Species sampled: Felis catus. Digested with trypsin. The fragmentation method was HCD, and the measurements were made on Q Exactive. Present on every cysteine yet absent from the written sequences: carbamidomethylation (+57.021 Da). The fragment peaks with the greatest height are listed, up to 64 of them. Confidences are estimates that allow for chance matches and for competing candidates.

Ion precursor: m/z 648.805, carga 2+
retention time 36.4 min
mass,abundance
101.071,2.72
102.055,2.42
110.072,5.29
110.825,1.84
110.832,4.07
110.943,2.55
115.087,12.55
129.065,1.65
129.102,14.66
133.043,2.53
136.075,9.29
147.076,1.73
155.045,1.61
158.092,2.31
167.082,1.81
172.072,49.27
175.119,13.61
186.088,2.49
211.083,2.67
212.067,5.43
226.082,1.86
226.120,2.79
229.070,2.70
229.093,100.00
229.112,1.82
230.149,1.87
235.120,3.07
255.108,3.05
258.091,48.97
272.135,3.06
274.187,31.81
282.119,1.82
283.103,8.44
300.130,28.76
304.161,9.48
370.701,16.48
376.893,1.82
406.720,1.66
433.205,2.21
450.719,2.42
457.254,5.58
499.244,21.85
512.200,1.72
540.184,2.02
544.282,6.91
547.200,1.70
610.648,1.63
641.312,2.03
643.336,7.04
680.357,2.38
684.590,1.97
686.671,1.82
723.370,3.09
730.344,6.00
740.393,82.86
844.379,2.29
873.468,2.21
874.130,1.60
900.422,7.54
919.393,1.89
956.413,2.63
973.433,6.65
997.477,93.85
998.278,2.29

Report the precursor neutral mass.
1295.595 Da, the result of (m/z minus 1.00728) times 2.

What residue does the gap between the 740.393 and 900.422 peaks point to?
The gap amounts to 160.029; the matching residue is cysteine (C) with carbamidomethylation at residue mass 160.031.

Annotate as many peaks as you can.
  175.119 y1
  304.161 y2
  433.205 y3
  643.336 y5
  740.393 y6
  370.701 y6^2
  900.422 y7
  450.719 y7^2
  997.477 y8
  499.244 y8^2
  172.072 b2
  229.093 b3
  300.130 b4
  158.092 y1-17
  723.370 y6-17
  155.045 b2-17
  211.083 b3-18
  212.067 b3-17
  282.119 b4-18
  283.103 b4-17
  540.184 b6-17
  272.135 a4
  101.071 internal GA-28
  129.065 internal GA
  186.088 internal GGA
  226.120 internal GAP
  258.091 internal PC
  102.055 immonium E
  133.043 immonium C(cam)

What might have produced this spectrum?
NGGAPCPPLEER (prob. 0.99)

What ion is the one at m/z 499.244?
The signal at m/z 499.244 corresponds to y8^2, namely the last 8 residues (PCPPLEER), charge 2+.

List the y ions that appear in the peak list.
y1, y2, y3, y5, y6, y7 and y8.

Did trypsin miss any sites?
Missed sites: 0.